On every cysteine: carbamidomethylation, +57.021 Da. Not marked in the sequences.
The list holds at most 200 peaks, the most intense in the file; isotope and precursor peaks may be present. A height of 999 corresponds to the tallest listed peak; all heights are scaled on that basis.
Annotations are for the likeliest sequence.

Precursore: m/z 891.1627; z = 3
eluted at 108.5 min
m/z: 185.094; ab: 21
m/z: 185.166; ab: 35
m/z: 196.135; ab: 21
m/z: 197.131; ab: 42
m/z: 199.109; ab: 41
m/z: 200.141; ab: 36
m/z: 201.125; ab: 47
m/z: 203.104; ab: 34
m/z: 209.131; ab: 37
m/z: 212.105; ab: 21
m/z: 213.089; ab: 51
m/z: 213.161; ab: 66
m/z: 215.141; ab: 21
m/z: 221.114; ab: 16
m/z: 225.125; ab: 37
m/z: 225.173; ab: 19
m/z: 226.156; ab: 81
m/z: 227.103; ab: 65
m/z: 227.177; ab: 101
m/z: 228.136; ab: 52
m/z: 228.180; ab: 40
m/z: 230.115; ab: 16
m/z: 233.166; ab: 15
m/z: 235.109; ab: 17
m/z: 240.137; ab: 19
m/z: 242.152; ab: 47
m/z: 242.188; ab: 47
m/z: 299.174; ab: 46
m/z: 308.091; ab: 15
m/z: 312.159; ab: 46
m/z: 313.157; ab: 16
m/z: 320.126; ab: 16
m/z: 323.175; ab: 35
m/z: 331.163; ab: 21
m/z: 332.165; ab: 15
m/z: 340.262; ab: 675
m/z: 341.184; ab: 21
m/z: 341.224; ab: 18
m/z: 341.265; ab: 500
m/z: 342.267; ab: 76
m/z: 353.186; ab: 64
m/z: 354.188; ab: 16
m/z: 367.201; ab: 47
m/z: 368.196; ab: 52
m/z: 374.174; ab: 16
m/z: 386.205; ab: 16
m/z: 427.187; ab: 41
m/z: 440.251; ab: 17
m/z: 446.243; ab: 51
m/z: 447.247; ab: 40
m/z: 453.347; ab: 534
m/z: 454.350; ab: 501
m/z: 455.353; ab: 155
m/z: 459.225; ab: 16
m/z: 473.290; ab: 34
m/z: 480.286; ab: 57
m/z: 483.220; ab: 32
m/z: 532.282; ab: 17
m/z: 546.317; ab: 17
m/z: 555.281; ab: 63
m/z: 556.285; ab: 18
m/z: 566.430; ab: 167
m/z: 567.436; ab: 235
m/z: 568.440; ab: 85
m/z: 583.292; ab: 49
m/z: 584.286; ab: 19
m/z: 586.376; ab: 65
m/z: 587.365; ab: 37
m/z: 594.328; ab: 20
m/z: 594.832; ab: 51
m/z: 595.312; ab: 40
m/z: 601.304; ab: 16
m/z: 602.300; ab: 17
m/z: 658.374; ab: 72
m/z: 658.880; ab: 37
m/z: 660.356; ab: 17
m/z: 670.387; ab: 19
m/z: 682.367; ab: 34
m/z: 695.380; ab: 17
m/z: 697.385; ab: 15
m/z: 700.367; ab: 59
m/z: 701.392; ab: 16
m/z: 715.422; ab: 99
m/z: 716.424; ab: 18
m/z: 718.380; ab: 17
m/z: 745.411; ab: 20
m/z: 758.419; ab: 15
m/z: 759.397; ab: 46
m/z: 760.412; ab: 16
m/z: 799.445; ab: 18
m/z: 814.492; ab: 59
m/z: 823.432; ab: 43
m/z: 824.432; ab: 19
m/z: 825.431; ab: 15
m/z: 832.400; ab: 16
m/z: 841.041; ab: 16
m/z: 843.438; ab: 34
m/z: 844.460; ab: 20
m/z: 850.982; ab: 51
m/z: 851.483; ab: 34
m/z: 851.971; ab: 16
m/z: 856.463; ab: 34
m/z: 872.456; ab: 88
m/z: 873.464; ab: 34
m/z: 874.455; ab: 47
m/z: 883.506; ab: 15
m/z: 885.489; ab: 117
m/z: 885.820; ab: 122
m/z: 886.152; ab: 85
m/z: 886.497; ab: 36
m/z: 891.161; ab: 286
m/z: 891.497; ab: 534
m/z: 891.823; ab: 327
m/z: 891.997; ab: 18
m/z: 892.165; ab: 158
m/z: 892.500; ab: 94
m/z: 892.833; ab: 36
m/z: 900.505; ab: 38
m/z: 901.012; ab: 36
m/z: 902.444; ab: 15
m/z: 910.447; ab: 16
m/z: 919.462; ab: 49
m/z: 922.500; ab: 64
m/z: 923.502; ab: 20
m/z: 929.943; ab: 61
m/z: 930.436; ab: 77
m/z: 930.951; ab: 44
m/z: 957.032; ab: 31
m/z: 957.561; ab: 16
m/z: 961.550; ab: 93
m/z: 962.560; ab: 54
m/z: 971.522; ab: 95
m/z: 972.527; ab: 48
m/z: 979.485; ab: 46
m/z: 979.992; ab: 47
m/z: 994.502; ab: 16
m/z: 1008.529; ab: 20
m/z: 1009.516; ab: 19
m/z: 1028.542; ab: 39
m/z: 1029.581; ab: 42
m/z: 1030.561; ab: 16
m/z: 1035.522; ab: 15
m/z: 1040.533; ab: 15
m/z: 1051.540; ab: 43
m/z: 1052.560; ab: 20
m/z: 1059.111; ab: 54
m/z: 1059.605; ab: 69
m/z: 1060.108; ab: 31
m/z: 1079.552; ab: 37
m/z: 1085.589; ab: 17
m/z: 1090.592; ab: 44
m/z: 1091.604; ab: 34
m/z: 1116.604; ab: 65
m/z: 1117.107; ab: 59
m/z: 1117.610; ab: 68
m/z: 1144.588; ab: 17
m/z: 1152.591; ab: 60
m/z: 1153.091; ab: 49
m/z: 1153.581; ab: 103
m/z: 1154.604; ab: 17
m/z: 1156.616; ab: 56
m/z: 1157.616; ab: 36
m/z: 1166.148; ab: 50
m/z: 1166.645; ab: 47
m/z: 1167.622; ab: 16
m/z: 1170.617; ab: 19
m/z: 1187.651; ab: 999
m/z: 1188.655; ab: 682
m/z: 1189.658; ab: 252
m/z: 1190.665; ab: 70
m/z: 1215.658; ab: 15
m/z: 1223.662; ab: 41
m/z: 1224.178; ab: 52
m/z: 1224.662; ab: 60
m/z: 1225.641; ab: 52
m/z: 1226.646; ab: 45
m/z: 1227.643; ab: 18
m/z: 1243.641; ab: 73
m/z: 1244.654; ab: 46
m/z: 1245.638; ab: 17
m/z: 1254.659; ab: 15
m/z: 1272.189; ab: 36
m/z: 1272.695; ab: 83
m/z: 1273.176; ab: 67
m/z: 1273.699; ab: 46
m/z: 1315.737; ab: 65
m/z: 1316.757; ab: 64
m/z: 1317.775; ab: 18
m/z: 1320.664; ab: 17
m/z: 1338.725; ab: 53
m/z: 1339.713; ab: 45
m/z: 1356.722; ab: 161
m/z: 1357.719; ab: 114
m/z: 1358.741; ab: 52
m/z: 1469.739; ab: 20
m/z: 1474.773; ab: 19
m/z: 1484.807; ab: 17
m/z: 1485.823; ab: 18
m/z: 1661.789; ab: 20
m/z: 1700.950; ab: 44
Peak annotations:
ion	m/z
y4	473.290
y5 +I	586.376
y6 +E	715.422
y7 +V	814.492
y8 +F	961.550
y9 +E	1090.592
y10 +P	1187.651
y10^2	594.328
y11 +K	1315.737
y11^2	658.374
y16	1700.950
y16^2	850.982
y17^2 +V	900.505
y18^2 +L	957.032
y20^2 +GF	1059.111
y21^2 +D	1116.604
y22^2 +V	1166.148
y23^2 +D	1223.662
y24^2 +P	1272.189
b2 +KP	226.156
b3 +D	341.184
b4 +V	440.251
b5 +D	555.281
b8 +GFL	872.456
b9 +V	971.522
b10 +G	1028.542
b11 +G	1085.589
b12 +A	1156.616
b13 +S	1243.641
b14 +L	1356.722
b15 +K	1484.807
y10-NH3	1170.617
b2-NH3	209.131
b3-H2O	323.175
b13-H2O	1225.641
b14-H2O	1338.725
a8	844.460
precursor-NH3^3	885.489
precursor^3	891.161
internal INA	299.174
internal PDV	312.159
internal DGF	320.126
internal PEF	374.174
internal PDVD	427.187
b5+i	556.285
y11^2+i	658.880
y6+i	716.424
y16^2+i	851.483
b8+i	873.464
precursor-NH3^3+i	885.820
precursor-NH3^3+2i	886.152
precursor^3+i	891.497
y17^2+i	901.012
y8+i	962.560
b9+i	972.527
y20^2+i	1059.605
y20^2+2i	1060.108
y9+i	1091.604
y21^2+i	1117.107
y21^2+2i	1117.610
b12+i	1157.616
y22^2+i	1166.645
y10+i	1188.655
y10+2i	1189.658
y10+3i	1190.665
b13-H2O+i	1226.646
b13-H2O+2i	1227.643
b13+i	1244.654
y24^2+i	1272.695
b14+i	1357.719
b15+i	1485.823
Best hit: KPDVDGFLVGGASLKPEFVEIINAR
Chance of being right: 99%
Mods: none | Calculated monoisotopic mass: 2670.4381 Da | Intensity explained: 46% | Cleavages seen: 20 of 24 | Measured neutral mass: 2670.466 Da | Order not fixed by the main ion series: G6-F7, I22-R25

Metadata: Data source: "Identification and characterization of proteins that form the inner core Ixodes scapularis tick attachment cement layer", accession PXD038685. The study's record names Ixodes scapularis and Oryctolagus cuniculus. Sample conditions: extract: urea protein extract, trypsin digest. The protease here was trypsin. Mass spectrometer used: Q Exactive HF.